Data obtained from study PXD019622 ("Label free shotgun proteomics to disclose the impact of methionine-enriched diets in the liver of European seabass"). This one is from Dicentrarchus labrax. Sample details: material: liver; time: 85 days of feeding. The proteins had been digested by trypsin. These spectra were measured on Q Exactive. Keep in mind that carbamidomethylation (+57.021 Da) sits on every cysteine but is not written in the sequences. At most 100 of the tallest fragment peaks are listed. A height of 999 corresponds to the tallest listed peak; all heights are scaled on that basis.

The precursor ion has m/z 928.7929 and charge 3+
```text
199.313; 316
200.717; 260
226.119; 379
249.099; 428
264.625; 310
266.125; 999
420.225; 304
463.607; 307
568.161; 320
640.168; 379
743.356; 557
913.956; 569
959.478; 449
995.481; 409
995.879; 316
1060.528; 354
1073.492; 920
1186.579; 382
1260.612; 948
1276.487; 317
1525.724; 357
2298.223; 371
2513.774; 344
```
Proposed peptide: HQSEIRPGEPEPQILDYQTQQYK
Match confidence: 0.90
Mods: none | Chemical formula: C122H186N34O41 | Matched intensity: 57% | Backbone bonds with an ion: 7 of 22 | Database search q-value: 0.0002 | Taxon: Dicentrarchus labrax
Fragment assignments: {"226.119": "PQ internal", "249.099": "b2-NH3", "266.125": "b2", "420.225": "y3-H2O", "743.356": "b13++", "913.956": "b16++", "995.481": "b17++", "1073.492": "y8", "1186.579": "y9", "1260.612": "b11"}